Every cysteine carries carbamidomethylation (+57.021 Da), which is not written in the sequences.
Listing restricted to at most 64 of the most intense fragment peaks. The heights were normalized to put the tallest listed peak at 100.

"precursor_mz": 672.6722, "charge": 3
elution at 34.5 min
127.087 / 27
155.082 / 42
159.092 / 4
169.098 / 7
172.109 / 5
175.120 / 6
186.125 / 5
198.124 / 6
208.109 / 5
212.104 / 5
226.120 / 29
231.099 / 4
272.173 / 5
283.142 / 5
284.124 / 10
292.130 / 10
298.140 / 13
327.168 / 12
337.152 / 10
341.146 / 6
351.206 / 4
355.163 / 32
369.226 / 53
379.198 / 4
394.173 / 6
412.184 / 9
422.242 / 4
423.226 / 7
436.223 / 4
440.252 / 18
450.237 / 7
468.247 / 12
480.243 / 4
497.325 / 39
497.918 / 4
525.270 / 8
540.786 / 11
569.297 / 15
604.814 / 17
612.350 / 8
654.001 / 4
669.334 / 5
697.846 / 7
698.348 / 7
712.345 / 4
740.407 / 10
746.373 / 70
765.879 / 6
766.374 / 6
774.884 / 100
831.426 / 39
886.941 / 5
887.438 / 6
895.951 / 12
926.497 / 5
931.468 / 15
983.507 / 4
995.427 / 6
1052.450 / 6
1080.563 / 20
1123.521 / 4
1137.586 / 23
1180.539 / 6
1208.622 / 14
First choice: GPAELGPGEAGPGWQDKPPR
Confidence: 0.99
Mods: none
Calculated monoisotopic mass: 2014.9861 Da
Intensity explained: 90%
Protein: Protein Smaug homolog 2 (SAMD4B, Q5PRF9)
Residues: 177-196
Taxon: Homo sapiens
Precursor neutral mass: 2014.995 Da
Stretches of unproven order: G1-P2
Marked peaks: 127.087 a(2); 155.082 b(2); 159.092 immonium W; 169.098 internal PA; 175.120 y(1); 198.124 a(3); 208.109 b(3)-H2O; 212.104 internal GPG; 226.120 b(3); 272.173 y(2); 283.142 internal AGPG; 284.124 internal PGE; 298.140 internal PAE; 327.168 a(4); 337.152 b(4)-H2O; 341.146 internal GPGE; 355.163 b(4); 369.226 y(3); 412.184 internal PGEAG; 440.252 a(5); 450.237 b(5)-H2O; 468.247 b(5); 497.325 y(4); 525.270 b(6); 540.786 y(9)++; 569.297 y(10)++; 604.814 y(11)++; 612.350 y(5); 669.334 y(12)++; 697.846 y(13)++; 698.348 y(13)++ M+1; 712.345 internal PGWQDK; 740.407 y(6); 746.373 y(14)++; 765.879 y(15)-H2O++; 766.374 y(15)-NH3++; 774.884 y(15)++; 831.426 y(16)++; 886.941 y(17)-H2O++; 887.438 y(17)-NH3++; 895.951 y(17)++; 926.497 y(7); 931.468 y(18)++; 983.507 y(8); 1080.563 y(9); 1137.586 y(10); 1208.622 y(11)

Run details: The analysed material came from Homo sapiens. Which fragmentation method? HCD.